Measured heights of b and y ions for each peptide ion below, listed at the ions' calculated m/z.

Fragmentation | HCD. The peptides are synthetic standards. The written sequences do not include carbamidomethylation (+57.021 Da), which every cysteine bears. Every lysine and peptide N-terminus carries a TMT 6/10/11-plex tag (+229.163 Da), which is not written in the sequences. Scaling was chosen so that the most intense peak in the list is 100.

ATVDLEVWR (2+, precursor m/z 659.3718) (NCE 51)
```
175.119(49.0) y1
301.207(25.0) b1
361.198(9.0) y2
402.255(26.0) b2
460.267(8.0) y3
501.323(10.0) b3
589.309(2.0) y4
616.350(100.0) b4
702.393(8.0) y5
729.434(9.0) b5
858.477(3.0) b6
```

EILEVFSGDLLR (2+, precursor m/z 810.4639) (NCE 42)
```
175.119(78.0) y1
288.203(10.0) y2
359.213(100.0) b1
401.287(77.0) y3
472.297(42.0) b2
516.314(3.0) y4
573.336(4.0) y5
585.381(23.0) b3
660.367(5.0) y6
714.424(45.0) b4
807.436(6.0) y7
813.492(23.0) b5
906.504(11.0) y8
960.560(6.0) b6
1035.547(7.0) y9
1047.592(1.0) b7
1148.631(8.0) y10
1219.641(9.0) b9
1261.715(7.0) y11
1445.809(1.0) b11
```

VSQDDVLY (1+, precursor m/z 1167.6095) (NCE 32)
```
329.239(18.0) b1
416.271(10.0) b2
544.329(8.0) b3
659.356(25.0) b4
774.383(100.0) b5
873.452(37.0) b6
986.536(25.0) b7
```

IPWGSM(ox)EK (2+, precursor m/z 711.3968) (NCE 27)
```
343.254(100.0) b1
376.276(7.0) y1
440.307(2.0) b2
491.747(2.0) y6(2+)
505.318(2.0) y2
540.273(36.0) y7(2+)
626.386(2.0) b3
652.354(1.0) y3
683.408(1.0) b4
739.386(1.0) y4
796.407(5.0) y5
982.487(2.0) y6
1046.518(1.0) b7
1079.539(31.0) y7
```

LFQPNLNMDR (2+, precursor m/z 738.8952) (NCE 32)
```
175.119(100.0) y1
290.146(4.0) y2
343.254(76.0) b1
421.186(5.0) y3
490.323(42.0) b2
535.229(5.0) y4
618.381(73.0) b3
648.313(7.0) y5
715.434(4.0) b4
829.477(18.0) b5
859.409(65.0) y7
942.561(12.0) b6
987.468(25.0) y8
1056.604(13.0) b7
1134.536(62.0) y9
1187.644(8.0) b8
1302.671(37.0) b9
```

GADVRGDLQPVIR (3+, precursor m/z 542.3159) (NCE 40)
```
175.119(44.0) y1
242.666(2.0) y4(2+)
287.192(4.0) b1
288.203(5.0) y2
358.229(10.0) b2
364.716(2.0) b5(2+)
387.271(2.0) y3
450.740(15.0) b7(2+)
473.256(100.0) b3
484.324(23.0) y4
507.283(6.0) b8(2+)
527.312(1.0) y9(2+)
571.312(15.0) b9(2+)
572.324(19.0) b4
576.846(32.0) y10(2+)
612.383(5.0) y5
619.838(4.0) b10(2+)
669.372(14.0) b11(2+)
669.878(9.0) y12(2+)
725.467(17.0) y6
725.914(2.0) b12(2+)
840.494(2.0) y7
897.515(12.0) y8
1013.558(1.0) b8
1267.712(1.0) y11
```

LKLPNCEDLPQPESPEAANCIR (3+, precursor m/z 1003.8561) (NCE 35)
```
175.119(5.0) y1
343.254(6.0) b1
350.760(5.0) b2(2+)
407.302(8.0) b3(2+)
448.234(1.0) y3
465.727(2.0) y8(2+)
512.850(4.0) b5(2+)
562.277(2.0) y4
592.865(3.0) b6(2+)
622.290(3.0) y11(2+)
633.314(4.0) y5
657.386(6.0) b7(2+)
700.512(15.0) b2
704.351(12.0) y6
714.900(100.0) b8(2+)
771.442(21.0) b9(2+)
813.596(15.0) b3
819.968(4.0) b10(2+)
833.393(3.0) y7
883.997(3.0) b11(2+)
913.423(3.0) y16(2+)
930.446(21.0) y8
1017.478(21.0) y9
1024.692(2.0) b5
1146.521(7.0) y10
1243.574(57.0) y11
1313.765(2.0) b7
1371.632(4.0) y12
1428.792(24.0) b8
1468.685(27.0) y13
1541.876(6.0) b9
1581.769(4.0) y14
```

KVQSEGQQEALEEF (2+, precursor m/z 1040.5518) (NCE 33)
```
166.086(5.0) y1
295.129(1.0) y2
587.428(8.0) b1
608.359(16.0) b7(2+)
672.388(31.0) b8(2+)
686.497(5.0) b2
736.909(82.0) b9(2+)
772.428(100.0) b10(2+)
814.555(6.0) b3
828.970(32.0) b11(2+)
893.491(29.0) b12(2+)
901.587(3.0) b4
958.012(13.0) b13(2+)
1030.630(6.0) b5
1087.651(4.0) b6
1215.710(7.0) b7
1343.768(3.0) b8
1472.811(3.0) b9
1543.848(2.0) b10
```

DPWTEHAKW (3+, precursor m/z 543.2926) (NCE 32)
```
205.097(4.0) y1
345.197(49.0) b1
385.729(36.0) y4(2+)
442.250(8.0) b2
450.250(4.0) y5(2+)
498.243(50.0) b6(2+)
533.761(20.0) b7(2+)
562.355(68.0) y2
628.329(20.0) b3
633.392(95.0) y3
642.340(28.0) y8(2+)
712.390(6.0) b8(2+)
729.377(31.0) b4
770.451(34.0) y4
858.419(100.0) b5
899.494(15.0) y5
1000.541(9.0) y6
```

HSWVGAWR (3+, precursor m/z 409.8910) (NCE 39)
```
175.119(43.0) y1
184.118(15.0) b1(2+)
227.634(9.0) b2(2+)
320.674(11.0) b3(2+)
361.198(13.0) y2
367.229(64.0) b1
432.235(8.0) y3
454.261(67.0) b2
489.257(100.0) y4
588.325(38.0) y5
640.340(8.0) b3
774.405(2.0) y6
```

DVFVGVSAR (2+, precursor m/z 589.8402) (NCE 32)
```
175.119(57.0) y1
246.156(6.0) y2
333.188(6.0) y3
345.197(60.0) b1
432.257(3.0) y4
444.266(32.0) b2
489.278(23.0) y5
588.346(25.0) y6
591.334(70.0) b3
690.402(50.0) b4
735.415(45.0) y7
747.424(100.0) b5
834.483(92.0) y8
846.492(50.0) b6
933.524(34.0) b7
1004.561(17.0) b8
```